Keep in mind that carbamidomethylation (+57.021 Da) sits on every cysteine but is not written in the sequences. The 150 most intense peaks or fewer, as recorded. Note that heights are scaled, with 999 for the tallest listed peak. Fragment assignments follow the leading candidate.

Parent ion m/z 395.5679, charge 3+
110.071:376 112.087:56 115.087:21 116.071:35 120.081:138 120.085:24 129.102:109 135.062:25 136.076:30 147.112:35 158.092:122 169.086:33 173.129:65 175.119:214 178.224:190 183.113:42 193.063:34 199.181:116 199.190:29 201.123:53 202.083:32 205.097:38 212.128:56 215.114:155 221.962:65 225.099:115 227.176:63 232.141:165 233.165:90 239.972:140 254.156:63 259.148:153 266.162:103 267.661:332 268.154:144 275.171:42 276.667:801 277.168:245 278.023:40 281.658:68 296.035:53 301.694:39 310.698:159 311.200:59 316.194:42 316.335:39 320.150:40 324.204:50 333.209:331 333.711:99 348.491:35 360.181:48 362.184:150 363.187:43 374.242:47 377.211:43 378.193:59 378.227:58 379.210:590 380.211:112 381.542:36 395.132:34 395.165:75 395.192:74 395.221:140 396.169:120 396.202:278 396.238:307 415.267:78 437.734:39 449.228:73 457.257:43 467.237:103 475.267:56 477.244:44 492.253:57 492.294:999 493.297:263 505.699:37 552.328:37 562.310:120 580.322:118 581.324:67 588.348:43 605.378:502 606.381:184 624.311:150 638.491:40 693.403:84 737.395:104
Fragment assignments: 110.07 imm(H), 112.09 imm(R-NH3), 120.08 imm(F), 158.09 y1-NH3, 173.13 int SI-CO, 175.12 y1, 183.11 int SI-H2O, 199.18 int II-CO, 201.12 int SI, 202.08 int NS, 205.10 int FG, 215.11 y2-NH3, 227.18 int II, 232.14 y2, 266.16 b2, 281.66 b5-H2O(2+), 362.18 y3-NH3, 363.19 y3-NH3 M+1, 374.24 int ILF, 379.21 y3, 380.21 y3 M+1, 449.23 b4-H2O, 467.24 b4, 475.27 y4-NH3, 492.29 y4, 493.30 y4 M+1, 552.33 a5, 562.31 b5-H2O, 580.32 b5, 581.32 b5 M+1, 588.35 y5-NH3, 605.38 y5, 606.38 y5 M+1, 693.40 b6
Peptide call: HKNSIILFGR, probability 99%
Calculated monoisotopic mass: 1183.6826 Da
Error: -0.6 ppm
Bonds covered: 7 of 9
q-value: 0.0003
Protein's organism: Plasmodium berghei
Measured neutral mass: 1183.682 Da
Order taken from the database: H1-K2, N3-S4

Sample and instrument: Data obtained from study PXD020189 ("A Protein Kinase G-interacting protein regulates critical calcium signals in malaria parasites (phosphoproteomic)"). Species sampled: Plasmodium berghei ANKA. Sample conditions: strain: ANKA. Proteins were subjected to digestion with trypsin. The mass spectrometer used for acquisition was Orbitrap Fusion Lumos.